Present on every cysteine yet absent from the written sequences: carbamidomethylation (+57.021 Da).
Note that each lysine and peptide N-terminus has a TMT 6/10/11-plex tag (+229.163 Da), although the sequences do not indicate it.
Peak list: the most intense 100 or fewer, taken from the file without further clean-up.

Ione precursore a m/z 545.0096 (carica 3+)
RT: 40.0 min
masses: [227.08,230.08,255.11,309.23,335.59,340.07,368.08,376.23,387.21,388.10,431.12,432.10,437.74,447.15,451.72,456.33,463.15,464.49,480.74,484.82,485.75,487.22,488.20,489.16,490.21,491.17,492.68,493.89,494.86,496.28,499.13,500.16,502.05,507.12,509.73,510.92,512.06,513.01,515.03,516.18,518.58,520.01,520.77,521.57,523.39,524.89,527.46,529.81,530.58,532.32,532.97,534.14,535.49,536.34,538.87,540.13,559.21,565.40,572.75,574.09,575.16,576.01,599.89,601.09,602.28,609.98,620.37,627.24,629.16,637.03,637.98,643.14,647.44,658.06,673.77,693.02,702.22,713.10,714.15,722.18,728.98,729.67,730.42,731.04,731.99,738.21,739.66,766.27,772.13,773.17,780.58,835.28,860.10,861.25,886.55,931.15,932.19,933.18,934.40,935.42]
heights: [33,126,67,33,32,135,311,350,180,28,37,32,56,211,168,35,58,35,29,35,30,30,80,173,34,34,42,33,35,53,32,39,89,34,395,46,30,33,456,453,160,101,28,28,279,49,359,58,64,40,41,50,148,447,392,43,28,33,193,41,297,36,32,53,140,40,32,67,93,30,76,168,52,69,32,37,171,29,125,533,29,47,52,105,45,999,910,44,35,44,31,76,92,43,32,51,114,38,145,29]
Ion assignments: y1 (376.23), y2 (489.16), y3 (602.28), b3²⁺ (387.21), b4²⁺ (451.72), b6²⁺ (572.75), b7²⁺ (629.16), parent-H2O³⁺ (538.87), y2 13C (490.21)
Ranked matches: {"GKEEELLK": "98%"}
Monoisotopic mass: 1632.0067 Da
Mass error: +0.2 ppm
Intensity explained: 15%
Bond coverage: 5 of 7
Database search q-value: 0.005
Measured neutral mass: 1632.007 Da

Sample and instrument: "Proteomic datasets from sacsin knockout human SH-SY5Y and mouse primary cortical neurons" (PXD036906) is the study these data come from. The sample was sourced from Mus musculus. The peptides result from digestion with trypsin. The fragments were produced by CID. Fragments were measured at unit resolution, so match them within 0.5 m/z.